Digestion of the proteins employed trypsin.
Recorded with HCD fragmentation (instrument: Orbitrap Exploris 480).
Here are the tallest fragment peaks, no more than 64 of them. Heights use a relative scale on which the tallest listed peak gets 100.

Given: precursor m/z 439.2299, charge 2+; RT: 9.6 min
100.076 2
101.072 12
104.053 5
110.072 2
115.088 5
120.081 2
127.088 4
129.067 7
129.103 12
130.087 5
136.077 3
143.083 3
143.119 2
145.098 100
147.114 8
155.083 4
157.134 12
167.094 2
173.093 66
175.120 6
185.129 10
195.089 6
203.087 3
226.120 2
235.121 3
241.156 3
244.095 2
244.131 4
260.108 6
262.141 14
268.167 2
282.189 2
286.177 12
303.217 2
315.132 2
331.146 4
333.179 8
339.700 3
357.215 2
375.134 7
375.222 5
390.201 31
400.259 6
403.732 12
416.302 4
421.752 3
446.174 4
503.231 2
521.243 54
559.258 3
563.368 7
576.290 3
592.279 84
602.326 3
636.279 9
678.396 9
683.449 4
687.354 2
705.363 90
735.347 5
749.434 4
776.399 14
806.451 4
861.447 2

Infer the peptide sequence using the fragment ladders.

Precursor m/z = 439.2299, charge = 2+, neutral mass = 876.445 Da.

Here is the y series, read from the C-terminus and starting from water plus a proton (19.018):
y1 147.114: +128.096 = K
y2 262.141: +115.027 = D
y3 333.179: +71.038 = A
y4 390.201: +57.022 = G
y5 521.243: +131.042 = M
y6 592.279: +71.036 = A
y7 705.363: +113.084 = L/I
y8 776.399: +71.036 = A
Whole peptide (MH+) minus the last y ion: 101.05 = T

b ions read from the N-terminal end; the starting point is a proton (1.007):
b2 173.093: +172.086 = a gap, perhaps A + T
b3 286.177: +113.084 = L/I
b4 357.215: +71.038 = A

Matched peptide: TALAMGADK. Calculated mass: 876.438 Da. These steps cannot tell L from I.

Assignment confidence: 99%
Ion assignments: 101.07 int(GA-CO) | 104.05 imm. M | 129.07 int(GA) | 129.10 y1-H2O | 130.09 y1-NH3 | 145.10 a2 | 147.11 y1 | 155.08 b2-H2O | 157.13 int(AL-CO) | 173.09 b2 | 185.13 int(AL) | 203.09 int(AM) | 244.10 int(GAD) | 244.13 y2-H2O | 260.11 int(AMG) | 262.14 y2 | 268.17 b3-H2O | 286.18 b3 | 331.15 int(AMGA) | 333.18 y3 | 357.22 b4 | 375.13 int(MGAD) | 390.20 y4 | 503.23 y5-H2O | 521.24 y5 | 592.28 y6 | 687.35 y7-H2O | 705.36 y7 | 776.40 y8